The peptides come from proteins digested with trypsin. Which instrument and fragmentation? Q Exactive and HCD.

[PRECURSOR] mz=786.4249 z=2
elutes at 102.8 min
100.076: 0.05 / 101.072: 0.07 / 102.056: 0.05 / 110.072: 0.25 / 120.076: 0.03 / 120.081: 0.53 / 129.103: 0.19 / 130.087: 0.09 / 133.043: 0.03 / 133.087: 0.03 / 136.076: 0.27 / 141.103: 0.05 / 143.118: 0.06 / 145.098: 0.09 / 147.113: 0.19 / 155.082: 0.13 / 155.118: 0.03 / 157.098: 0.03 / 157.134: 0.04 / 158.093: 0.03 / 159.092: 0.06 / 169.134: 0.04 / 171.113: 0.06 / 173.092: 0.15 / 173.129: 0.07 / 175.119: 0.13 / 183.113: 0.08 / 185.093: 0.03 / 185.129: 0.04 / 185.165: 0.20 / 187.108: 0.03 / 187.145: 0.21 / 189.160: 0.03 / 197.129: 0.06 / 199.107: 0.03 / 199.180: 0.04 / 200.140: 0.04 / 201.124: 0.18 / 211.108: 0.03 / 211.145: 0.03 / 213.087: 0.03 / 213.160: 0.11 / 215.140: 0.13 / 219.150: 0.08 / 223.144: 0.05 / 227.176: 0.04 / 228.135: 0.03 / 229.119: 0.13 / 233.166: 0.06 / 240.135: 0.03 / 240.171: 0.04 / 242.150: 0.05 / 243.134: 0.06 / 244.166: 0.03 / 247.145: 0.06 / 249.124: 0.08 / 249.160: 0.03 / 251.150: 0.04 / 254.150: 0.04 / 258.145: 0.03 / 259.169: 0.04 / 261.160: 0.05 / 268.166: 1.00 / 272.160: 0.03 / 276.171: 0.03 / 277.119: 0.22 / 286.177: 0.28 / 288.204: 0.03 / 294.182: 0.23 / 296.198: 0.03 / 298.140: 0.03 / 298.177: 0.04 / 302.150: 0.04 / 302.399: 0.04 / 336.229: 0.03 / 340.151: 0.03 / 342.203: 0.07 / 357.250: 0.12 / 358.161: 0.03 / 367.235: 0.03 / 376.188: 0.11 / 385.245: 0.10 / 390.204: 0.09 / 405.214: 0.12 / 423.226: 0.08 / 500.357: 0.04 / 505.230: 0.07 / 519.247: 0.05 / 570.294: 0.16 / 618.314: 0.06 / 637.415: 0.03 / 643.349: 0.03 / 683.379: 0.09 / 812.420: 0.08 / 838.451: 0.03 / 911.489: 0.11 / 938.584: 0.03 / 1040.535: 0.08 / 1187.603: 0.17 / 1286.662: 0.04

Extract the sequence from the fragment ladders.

Precursor m/z = 786.4249, charge = 2+, neutral mass = 1570.835 Da.

Reading from the C-terminal end, the y series starts at water plus a proton (19.018):
y1 147.113: +128.095 = K
y2 294.182: +147.069 = F
y3 423.226: +129.044 = E
y4 570.294: +147.068 = F
y5 683.379: +113.085 = L/I
y6 812.420: +129.041 = E
y7 911.489: +99.069 = V
y8 1040.535: +129.046 = E
y9 1187.603: +147.068 = F
y10 1286.662: +99.059 = V
Interval from the last y ion to the full peptide (MH+): 285.18 = an open gap

Reading from the N-terminal end, the b series starts at a proton (1.007):
b2 173.092: +172.085 = a gap (could be A + T, in either order)
b3 286.177: +113.085 = L/I
b4 385.245: +99.068 = V

The steps fix {172.085}LVFEVELFEFK, where a mass stands for residues that they leave open. Each L may be isoleucine.

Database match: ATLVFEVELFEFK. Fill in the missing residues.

- AT: calculated 172.085, observed 172.085
The whole peptide comes to 1570.828 Da, against 1570.835 measured.

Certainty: 99%
Fragment assignments: immonium E at 102.056; immonium F at 120.081; y1-H2O at 129.103; y1-NH3 at 130.087; a2 at 145.098; y1 at 147.113; b2-H2O at 155.082; b2 at 173.092; int. LV-CO at 185.165; int. TL-CO at 187.145; int. TL-H2O at 197.129; int. EV-CO at 201.124; int. EV-H2O at 211.108; int. LV at 213.160; int. TL at 215.140; int. VF-CO at 219.150; int. EV at 229.119; int. LF-CO at 233.166; int. EL at 243.134; int. VF at 247.145; int. FE-CO at 249.124; int. LF at 261.160; b3-H2O at 268.166; y2-H2O at 276.171; int. FE at 277.119; b3 at 286.177; y2 at 294.182; int. EVE-H2O at 340.151; int. VEL at 342.203; a4 at 357.250; int. EVE at 358.161; b4-H2O at 367.235; int. VFE at 376.188; b4 at 385.245; int. ELF at 390.204; y3-H2O at 405.214; y3 at 423.226; int. FEVE at 505.230; int. ELFE at 519.247; y4 at 570.294; b6-H2O at 643.349; y5 at 683.379; y6 at 812.420; y7 at 911.489; y8 at 1040.535; y9 at 1187.603; y10 at 1286.662